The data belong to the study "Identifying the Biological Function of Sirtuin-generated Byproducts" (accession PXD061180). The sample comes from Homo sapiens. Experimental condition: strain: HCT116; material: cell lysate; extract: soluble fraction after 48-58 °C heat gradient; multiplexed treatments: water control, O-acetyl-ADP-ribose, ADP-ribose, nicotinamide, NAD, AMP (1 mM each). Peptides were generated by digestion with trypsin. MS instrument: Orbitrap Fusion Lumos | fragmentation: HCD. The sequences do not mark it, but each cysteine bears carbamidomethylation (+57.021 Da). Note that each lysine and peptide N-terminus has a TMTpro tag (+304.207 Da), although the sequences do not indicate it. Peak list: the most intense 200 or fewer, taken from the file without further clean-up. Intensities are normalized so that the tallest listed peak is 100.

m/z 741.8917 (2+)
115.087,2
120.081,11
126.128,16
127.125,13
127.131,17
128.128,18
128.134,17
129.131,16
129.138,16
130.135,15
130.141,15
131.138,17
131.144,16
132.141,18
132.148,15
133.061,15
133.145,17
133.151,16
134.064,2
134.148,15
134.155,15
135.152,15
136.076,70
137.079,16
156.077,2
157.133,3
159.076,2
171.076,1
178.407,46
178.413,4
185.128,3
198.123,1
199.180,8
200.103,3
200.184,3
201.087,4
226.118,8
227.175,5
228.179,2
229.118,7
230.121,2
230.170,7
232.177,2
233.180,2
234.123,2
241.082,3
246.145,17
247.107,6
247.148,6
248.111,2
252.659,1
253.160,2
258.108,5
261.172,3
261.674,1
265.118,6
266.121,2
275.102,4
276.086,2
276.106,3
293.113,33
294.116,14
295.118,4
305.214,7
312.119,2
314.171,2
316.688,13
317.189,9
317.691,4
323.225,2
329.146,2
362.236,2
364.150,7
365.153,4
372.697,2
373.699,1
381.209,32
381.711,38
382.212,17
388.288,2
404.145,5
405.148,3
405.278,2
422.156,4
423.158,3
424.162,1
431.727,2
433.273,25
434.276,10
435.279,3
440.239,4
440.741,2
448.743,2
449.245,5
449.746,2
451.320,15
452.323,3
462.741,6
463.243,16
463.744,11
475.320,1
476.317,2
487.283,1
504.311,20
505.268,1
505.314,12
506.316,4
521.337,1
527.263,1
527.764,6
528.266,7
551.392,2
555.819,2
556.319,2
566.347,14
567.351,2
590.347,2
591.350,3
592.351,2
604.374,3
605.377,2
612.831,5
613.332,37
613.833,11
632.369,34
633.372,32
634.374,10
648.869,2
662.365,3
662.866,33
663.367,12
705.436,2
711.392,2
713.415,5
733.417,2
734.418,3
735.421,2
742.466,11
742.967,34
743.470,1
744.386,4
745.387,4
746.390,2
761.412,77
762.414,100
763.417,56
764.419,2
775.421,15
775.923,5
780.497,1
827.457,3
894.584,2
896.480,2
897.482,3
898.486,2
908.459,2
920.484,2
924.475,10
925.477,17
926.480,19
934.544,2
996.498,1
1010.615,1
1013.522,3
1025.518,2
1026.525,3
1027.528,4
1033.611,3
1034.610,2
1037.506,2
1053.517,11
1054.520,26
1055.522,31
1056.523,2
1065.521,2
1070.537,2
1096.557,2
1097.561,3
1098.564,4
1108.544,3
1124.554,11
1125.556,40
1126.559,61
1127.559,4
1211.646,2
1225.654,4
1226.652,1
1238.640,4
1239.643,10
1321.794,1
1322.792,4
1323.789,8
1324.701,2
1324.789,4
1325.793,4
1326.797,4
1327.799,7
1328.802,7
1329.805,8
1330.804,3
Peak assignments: 246.145 y_2, 433.273 b_1, 504.311 b_2, 632.369 b_3, 761.412 b_4, 924.475 b_5, 1053.517 b_6, 1124.554 b_7, 229.118 y_2-NH3, 487.283 b_2-NH3, 744.386 b_4-NH3, 405.278 a_1, 476.317 a_2, 604.374 a_3, 733.417 a_4, 896.480 a_5, 1025.518 a_6, 1096.557 a_7, 314.171 int EAL, 329.146 int AQE, 364.150 int YEA, 404.145 int EYE-H2O, 422.156 int EYE, 136.076 imm. Y, 305.214 intact tag, 126.128 reporter ion, 127.125 reporter ion, 127.131 reporter ion, 128.128 reporter ion, 128.134 reporter ion, 129.131 reporter ion, 129.138 reporter ion, 130.135 reporter ion, 130.141 reporter ion, 131.138 reporter ion, 131.144 reporter ion, 132.141 reporter ion, 132.148 reporter ion, 133.145 reporter ion, 133.151 reporter ion, 134.148 reporter ion, 134.155 reporter ion, 135.152 reporter ion, 137.079 imm. Y isotope, 230.121 y_2-NH3 isotope, 247.148 y_2 isotope, 405.148 int EYE-H2O isotope, 434.276 b_1 isotope, 435.279 b_1 2nd isotope, 505.314 b_2 isotope, 506.316 b_2 2nd isotope, 605.377 a_3 isotope
What it could be:
- QAQEYEALLN, 0.99
Chemical formula: C59[13C]7H104N14[15N]2O22; Calculated mass: 1481.7687 Da; Precursor mass error: +0.1 ppm; Intensity explained: 36%; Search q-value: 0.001; Protein's organism: Homo sapiens; Measured neutral mass: 1481.769 Da; Order not fixed by the main ion series: L9-N10